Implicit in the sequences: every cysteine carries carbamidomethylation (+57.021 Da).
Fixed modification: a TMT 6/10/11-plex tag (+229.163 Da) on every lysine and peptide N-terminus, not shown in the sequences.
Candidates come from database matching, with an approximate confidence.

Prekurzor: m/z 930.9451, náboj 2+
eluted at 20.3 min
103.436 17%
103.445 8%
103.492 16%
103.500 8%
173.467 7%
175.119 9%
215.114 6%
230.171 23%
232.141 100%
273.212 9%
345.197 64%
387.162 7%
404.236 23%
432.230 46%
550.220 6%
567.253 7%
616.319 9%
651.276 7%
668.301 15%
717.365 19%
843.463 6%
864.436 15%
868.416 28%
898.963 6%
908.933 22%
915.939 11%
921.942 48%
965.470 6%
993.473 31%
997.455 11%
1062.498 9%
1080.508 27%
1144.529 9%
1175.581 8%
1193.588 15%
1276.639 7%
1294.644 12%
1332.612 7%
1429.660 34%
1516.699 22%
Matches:
#1 DSPSTFESITYGDGR (almost certain, 99%)
Monoisotopic mass: 1859.8740 Da
Matched intensity: 84%
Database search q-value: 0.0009
Precursor neutral mass: 1859.876 Da
Stretches of unproven order: Y11-D13
What each peak is:
103.436 17% <n/a>
103.445 8% <n/a>
103.492 16% <n/a>
103.500 8% <n/a>
173.467 7% <n/a>
175.119 9% <y1>
215.114 6% <y2-NH3>
230.171 23% <intact tag>
232.141 100% <y2>
273.212 9% <n/a>
345.197 64% <b1>
387.162 7% <y4-NH3>
404.236 23% <a2>
432.230 46% <b2>
550.220 6% <y5-NH3>
567.253 7% <y5>
616.319 9% <b4>
651.276 7% <y6-NH3>
668.301 15% <y6>
717.365 19% <b5>
843.463 6% <n/a>
864.436 15% <b6>
868.416 28% <y8>
898.963 6% <n/a>
908.933 22% <n/a>
915.939 11% <n/a>
921.942 48% <parent-H2O++>
965.470 6% <n/a>
993.473 31% <b7>
997.455 11% <y9>
1062.498 9% <b8-H2O>
1080.508 27% <b8>
1144.529 9% <y10>
1175.581 8% <b9-H2O>
1193.588 15% <b9>
1276.639 7% <b10-H2O>
1294.644 12% <b10>
1332.612 7% <y12>
1429.660 34% <y13>
1516.699 22% <y14>

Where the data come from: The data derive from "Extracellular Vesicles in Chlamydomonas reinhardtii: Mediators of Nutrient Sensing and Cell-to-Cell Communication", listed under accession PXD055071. The sample was taken from Chlamydomonas reinhardtii. Conditions of this sample: material: extracellular vesicles from culture medium. Proteins were subjected to digestion with trypsin. Fragmentation by HCD; spectra measured on Orbitrap Fusion.